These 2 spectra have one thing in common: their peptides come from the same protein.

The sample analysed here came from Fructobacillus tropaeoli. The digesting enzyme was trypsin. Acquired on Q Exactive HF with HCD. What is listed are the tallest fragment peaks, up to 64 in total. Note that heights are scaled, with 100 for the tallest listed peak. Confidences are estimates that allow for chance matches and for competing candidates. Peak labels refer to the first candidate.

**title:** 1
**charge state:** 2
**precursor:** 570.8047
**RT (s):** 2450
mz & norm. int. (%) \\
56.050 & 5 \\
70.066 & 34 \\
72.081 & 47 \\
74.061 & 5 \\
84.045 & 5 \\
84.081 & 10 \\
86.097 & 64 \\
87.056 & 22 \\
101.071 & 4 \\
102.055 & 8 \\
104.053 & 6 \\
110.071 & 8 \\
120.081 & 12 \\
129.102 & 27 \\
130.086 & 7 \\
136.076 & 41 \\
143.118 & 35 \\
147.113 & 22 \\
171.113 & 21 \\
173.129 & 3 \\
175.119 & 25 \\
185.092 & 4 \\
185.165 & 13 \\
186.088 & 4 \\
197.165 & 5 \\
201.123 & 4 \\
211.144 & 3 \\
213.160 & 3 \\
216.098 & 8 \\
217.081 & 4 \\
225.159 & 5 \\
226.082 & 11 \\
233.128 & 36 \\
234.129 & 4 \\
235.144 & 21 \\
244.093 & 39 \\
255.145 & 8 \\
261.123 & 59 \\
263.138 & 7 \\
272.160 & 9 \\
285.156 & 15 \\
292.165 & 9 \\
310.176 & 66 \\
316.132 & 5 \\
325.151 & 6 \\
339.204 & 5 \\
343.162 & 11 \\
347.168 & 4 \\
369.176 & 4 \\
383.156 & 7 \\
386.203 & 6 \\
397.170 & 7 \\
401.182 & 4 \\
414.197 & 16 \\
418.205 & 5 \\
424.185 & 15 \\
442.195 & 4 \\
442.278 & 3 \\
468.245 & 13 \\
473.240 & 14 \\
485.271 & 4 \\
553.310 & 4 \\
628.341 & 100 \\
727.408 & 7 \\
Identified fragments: 175.12 y1, 347.17 y3, 418.21 y4, 628.34 y6, 727.41 y7, 171.11 b2, 285.16 b3, 414.20 b4, 401.18 y4-NH3, 397.17 b4-NH3, 143.12 a2, 386.20 a4, 244.09 int(AGD), 325.15 int(NEV-H2O), 339.20 int(PLAG), 343.16 int(NEV), 70.07 immonium P, 72.08 immonium V, 84.05 immonium E-H2O, 86.10 immonium L/I, 87.06 immonium N, 102.06 immonium E
Putative IDs:
  GLNEVPLAGDR (secure, 99%)

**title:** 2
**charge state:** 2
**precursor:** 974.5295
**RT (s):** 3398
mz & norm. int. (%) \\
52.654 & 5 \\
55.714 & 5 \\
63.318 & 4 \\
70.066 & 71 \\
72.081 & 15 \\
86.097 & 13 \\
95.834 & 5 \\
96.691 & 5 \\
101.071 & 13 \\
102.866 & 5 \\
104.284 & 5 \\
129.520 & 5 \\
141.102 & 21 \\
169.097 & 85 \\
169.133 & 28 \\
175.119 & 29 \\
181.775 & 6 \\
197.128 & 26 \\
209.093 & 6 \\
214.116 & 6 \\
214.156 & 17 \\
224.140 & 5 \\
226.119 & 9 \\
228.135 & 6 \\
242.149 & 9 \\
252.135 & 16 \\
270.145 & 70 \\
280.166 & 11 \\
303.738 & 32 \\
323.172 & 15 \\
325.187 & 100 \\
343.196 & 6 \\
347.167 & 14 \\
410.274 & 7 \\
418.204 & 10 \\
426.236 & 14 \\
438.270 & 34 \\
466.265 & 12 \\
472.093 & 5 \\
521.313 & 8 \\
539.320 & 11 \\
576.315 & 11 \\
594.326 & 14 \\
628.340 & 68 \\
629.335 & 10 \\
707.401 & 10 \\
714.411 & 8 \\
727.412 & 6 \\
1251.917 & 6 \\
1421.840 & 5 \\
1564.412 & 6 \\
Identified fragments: 175.12 y1, 347.17 y3, 418.20 y4, 628.34 y6, 727.41 y7, 169.10 b2, 270.15 b3, 466.27 b5, 594.33 b6, 252.14 b3-H2O, 576.32 b6-H2O, 141.10 a2, 242.15 a3, 438.27 a5, 169.13 int(PV-CO), 197.13 int(PV), 228.14 int(VQ), 325.19 int(PVQ), 343.20 int(QIT), 426.24 int(TPVQ), 539.32 int(PVQIT), 70.07 immonium P, 72.08 immonium V, 86.10 immonium L/I, 101.07 immonium Q
Putative IDs:
  PATPVQITGLNEVPLAGDR (secure, 99%)

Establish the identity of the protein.
Translation initiation factor IF-2 (infB, A0ABM9MM95).

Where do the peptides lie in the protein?
PATPVQITGLNEVPLAGDR (555-573), GLNEVPLAGDR (563-573).

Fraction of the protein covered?
19 of 821 residues (2%).